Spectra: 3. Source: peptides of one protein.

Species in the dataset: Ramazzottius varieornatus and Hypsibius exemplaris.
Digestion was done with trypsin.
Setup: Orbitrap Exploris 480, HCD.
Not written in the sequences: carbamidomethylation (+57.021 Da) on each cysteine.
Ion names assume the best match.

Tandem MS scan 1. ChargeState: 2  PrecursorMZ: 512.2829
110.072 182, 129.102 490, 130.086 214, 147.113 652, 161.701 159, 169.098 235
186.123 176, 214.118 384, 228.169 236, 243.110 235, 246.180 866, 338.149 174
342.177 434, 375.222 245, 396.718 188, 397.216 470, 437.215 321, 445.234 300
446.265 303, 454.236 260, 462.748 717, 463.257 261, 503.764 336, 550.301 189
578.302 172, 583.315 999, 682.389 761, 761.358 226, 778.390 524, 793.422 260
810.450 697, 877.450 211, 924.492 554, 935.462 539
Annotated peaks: H immonium at 110.072; y1-H2O at 129.102; y1-NH3 at 130.086; y1 at 147.113; a2 at 186.123; b2 at 214.118; y2-H2O at 228.169; internal-NQ at 243.110; y2 at 246.180; b3 at 342.177; y3 at 375.222; y7-H2O²⁺ at 396.718; y7-NH3²⁺ at 397.216; internal-VHAE at 437.215; y4 at 446.265; y8-NH3²⁺ at 454.236; y8²⁺ at 462.748; precursor-NH3²⁺ at 503.764; b5 at 578.302; y5 at 583.315; y6 at 682.389; b7-NH3 at 761.358; b7 at 778.390; y7-NH3 at 793.422; y7 at 810.450; b8 at 877.450; y8 at 924.492
Leading candidate: VNQVHAEVK
Confidence: high, 99%

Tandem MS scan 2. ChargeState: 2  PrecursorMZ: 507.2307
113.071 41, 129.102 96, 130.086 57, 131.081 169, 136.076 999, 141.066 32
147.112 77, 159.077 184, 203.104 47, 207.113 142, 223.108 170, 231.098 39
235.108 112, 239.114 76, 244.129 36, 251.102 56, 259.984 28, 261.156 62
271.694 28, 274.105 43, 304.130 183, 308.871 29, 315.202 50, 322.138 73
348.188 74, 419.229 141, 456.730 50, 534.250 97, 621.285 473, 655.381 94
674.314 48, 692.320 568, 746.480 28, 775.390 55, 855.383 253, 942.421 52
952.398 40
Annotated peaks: y1-H2O at 129.102; y1-NH3 at 130.086; a2 at 131.081; Y immonium at 136.076; b2-H2O at 141.066; y1 at 147.112; b2 at 159.077; internal-YA-CO at 207.113; internal-SY-CO at 223.108; internal-YA at 235.108; y2-NH3 at 244.129; internal-SY at 251.102; y2 at 261.156; internal-ASD at 274.105; b3-H2O at 304.130; b3 at 322.138; y3 at 348.188; y4 at 419.229; y5 at 534.250; y6 at 621.285; y7-H2O at 674.314; y7 at 692.320; y8 at 855.383; y9 at 942.421
Leading candidate: ASYASDASNK
Confidence: high, 99%

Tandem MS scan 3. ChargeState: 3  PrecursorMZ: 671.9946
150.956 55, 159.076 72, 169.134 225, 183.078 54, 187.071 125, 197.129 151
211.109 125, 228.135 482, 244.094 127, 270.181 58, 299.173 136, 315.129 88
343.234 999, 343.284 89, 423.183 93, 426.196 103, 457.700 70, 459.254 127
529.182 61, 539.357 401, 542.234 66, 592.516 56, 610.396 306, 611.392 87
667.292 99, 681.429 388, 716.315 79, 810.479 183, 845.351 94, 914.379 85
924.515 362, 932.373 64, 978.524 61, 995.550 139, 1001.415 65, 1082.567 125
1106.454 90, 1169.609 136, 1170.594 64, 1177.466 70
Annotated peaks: internal-AS at 159.076; internal-PV-CO at 169.134; internal-GE at 187.071; internal-PV at 197.129; b2-NH3 at 211.109; b2 at 228.135; internal-NE at 244.094; y5²⁺ at 270.181; b3 at 299.173; internal-ANE at 315.129; y3 at 343.234; b5-NH3 at 426.196; y5 at 539.357; y6 at 610.396; y7 at 681.429; b8 at 716.315; y8 at 810.479; b9 at 845.351; b10-H2O at 914.379; y9 at 924.515; y10-NH3 at 978.524; y10 at 995.550; b11-H2O at 1001.415; y11 at 1082.567; y12 at 1169.609
Leading candidate: VQASGTDGESSANEAAPVPVK
Confidence: high, 99%

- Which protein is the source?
  Ribosome receptor lysine/proline rich domain-containing protein (RvY_08718, A0A1D1VEU2, Ramazzottius varieornatus).

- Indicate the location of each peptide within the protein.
  ASYASDASNK (46-55), VNQVHAEVK (91-99), VQASGTDGESSANEAAPVPVK (117-137).

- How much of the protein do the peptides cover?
  40 of its 1062 residues (4%).